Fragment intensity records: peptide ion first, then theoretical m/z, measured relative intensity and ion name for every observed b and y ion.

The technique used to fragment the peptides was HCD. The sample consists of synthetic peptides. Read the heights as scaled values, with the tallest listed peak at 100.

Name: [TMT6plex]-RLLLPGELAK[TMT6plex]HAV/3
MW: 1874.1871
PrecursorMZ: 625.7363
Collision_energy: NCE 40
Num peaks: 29
118.086 5 y1
189.123 7 y2
193.639 8 b1²⁺
250.181 8 b2²⁺
306.723 19 b3²⁺
326.182 54 y3
363.265 28 b4²⁺
377.742 8 y5²⁺
386.271 27 b1
411.792 17 b5²⁺
434.284 8 y6²⁺
440.303 26 b6²⁺
499.355 6 b2
504.824 100 b7²⁺
527.316 8 y8²⁺
561.366 39 b8²⁺
575.843 84 y9²⁺
596.884 30 b9²⁺
612.439 23 b3
683.440 25 y4
725.523 37 b4
754.477 27 y5
775.513 82 b10²⁺
867.561 11 y6
879.598 8 b6
1008.640 38 b7
1053.625 8 y8
1150.678 12 y9
1192.761 13 b9

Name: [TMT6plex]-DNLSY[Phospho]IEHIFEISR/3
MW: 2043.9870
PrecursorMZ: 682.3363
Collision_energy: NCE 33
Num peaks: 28
175.119 13 y1
262.151 7 y2
345.197 7 b1
375.235 14 y3
451.248 45 y7²⁺
459.240 8 b2
504.278 16 y4
515.769 8 y8²⁺
572.324 27 b3
641.289 97 b8²⁺
651.346 100 y5
659.356 15 b4
693.826 4 y10²⁺
697.831 30 b9²⁺
737.342 4 y11²⁺
764.430 63 y6
771.366 9 b10²⁺
835.887 18 b11²⁺
850.906 4 y13²⁺
892.429 6 b12²⁺
901.489 28 y7
935.945 3 b13²⁺
1015.470 16 b6
1030.532 16 y8
1143.616 4 y9
1144.512 37 b7
1281.571 2 b8
1386.645 2 y10

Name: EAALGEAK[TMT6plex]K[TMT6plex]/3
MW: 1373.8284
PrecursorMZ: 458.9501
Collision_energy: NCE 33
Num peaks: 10
201.087 7 b2
272.124 6 b3
367.270 4 y2²⁺
376.276 5 y1
402.789 16 y3²⁺
467.310 13 y4²⁺
495.821 100 y5²⁺
552.363 21 y6²⁺
587.882 20 y7²⁺
623.400 2 y8²⁺

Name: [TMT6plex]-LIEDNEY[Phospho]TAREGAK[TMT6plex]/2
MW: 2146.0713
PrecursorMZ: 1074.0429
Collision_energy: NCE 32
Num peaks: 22
343.254 74 b1
376.276 45 y1
447.313 8 y2
456.338 47 b2
504.334 30 y3
585.381 46 b3
633.377 20 y4
700.408 100 b4
724.343 45 y10²⁺
781.856 13 y11²⁺
789.478 8 y5
814.451 15 b5
860.515 11 y6
886.409 8 b13²⁺
902.919 24 y13²⁺
943.493 22 b6
961.563 10 y7
1204.593 13 y8
1447.678 43 y10
1562.705 12 y11
1691.748 11 y12
1804.832 8 y13

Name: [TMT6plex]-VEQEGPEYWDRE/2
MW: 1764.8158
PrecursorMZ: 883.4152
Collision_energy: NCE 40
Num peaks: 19
148.060 3 y1
304.162 100 y2
329.239 50 b1
419.188 15 y3
458.281 52 b2
586.340 38 b3
605.268 15 y4
715.382 37 b4
768.331 34 y5
772.404 44 b5
809.889 4 b11²⁺
994.427 12 y7
998.499 41 b7
1051.448 39 y8
1161.562 11 b8
1180.491 8 y9
1308.549 8 y10
1437.592 11 y11
1462.669 3 b10

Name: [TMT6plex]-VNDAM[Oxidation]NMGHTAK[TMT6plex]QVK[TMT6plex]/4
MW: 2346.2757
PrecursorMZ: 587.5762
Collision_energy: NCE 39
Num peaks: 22
329.239 9 b1
376.276 56 y1
423.940 14 y7³⁺
442.947 5 y8³⁺
443.282 10 b2
475.344 12 y2
480.834 19 y4²⁺
516.352 52 y5²⁺
524.641 6 y10³⁺
558.308 66 b3
566.876 100 y6²⁺
582.301 3 b12³⁺
603.403 18 y3
629.346 58 b4
635.406 36 y7²⁺
663.917 78 y8²⁺
729.437 19 y9²⁺
776.381 15 b5
786.458 12 y10²⁺
890.424 14 b6
986.511 5 b14²⁺
1078.486 5 b8

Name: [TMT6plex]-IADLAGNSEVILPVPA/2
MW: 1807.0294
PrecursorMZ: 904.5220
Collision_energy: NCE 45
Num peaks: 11
187.108 100 y2
343.254 21 b1
414.291 15 b2
529.318 78 b3
642.402 51 b4
713.440 41 b5
770.461 26 b6
884.504 18 b7
971.536 12 b8
1100.578 29 b9
1199.647 7 b10

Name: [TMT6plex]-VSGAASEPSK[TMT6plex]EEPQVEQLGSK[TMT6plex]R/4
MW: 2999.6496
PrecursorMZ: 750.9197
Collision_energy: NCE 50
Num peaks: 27
175.119 41 y1
329.239 55 b1
416.271 27 b2
459.290 5 y6²⁺
473.292 66 b3
532.377 4 y2
544.329 100 b4
573.346 2 y8²⁺
615.366 72 b5
619.409 3 y3
676.430 14 y4
685.901 5 y10²⁺
686.895 3 b10²⁺
702.398 49 b6
751.417 9 b11²⁺
789.514 9 y5
815.938 4 b12²⁺
831.441 41 b7
917.573 10 y6
928.494 6 b8
1015.526 5 b9
1046.616 11 y7
1145.684 7 y8
1273.743 3 y9
1370.795 19 y10
1372.784 4 b10
1499.838 3 y11

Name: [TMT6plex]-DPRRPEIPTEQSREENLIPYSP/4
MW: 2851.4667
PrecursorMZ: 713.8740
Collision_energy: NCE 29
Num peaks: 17
116.071 25 y1
203.103 25 y2
345.197 31 b1
366.166 1 y3
463.219 15 y4
490.777 2 b6²⁺
684.022 1 b15³⁺
710.891 1 b10²⁺
722.036 10 b16³⁺
759.731 42 b17³⁺
797.426 100 b18³⁺
829.777 5 b19³⁺
836.766 5 y21³⁺
884.131 14 b20³⁺
913.142 6 b21³⁺
1139.093 2 b17²⁺
1195.635 2 b18²⁺

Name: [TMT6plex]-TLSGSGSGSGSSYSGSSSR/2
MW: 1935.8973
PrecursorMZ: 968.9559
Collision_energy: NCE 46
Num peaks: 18
175.119 58 y1
262.151 13 y2
331.218 100 b1
349.183 5 y3
444.302 33 b2
493.237 8 y5
531.334 26 b3
580.269 6 y6
588.355 23 b4
675.387 13 b5
732.409 17 b6
743.332 4 y7
819.441 10 b7
830.364 5 y8
876.462 8 b8
963.494 3 b9
1020.516 4 b10
1118.471 3 y12

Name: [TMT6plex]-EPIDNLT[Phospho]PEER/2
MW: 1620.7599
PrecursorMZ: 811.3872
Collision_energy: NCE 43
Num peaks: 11
175.119 61 y1
304.162 61 y2
356.139 12 y5²⁺
359.213 100 b1
433.204 2 y3
456.266 22 b2
530.257 62 y4
569.350 11 b3
684.377 41 b4
798.419 19 b5
911.504 4 b6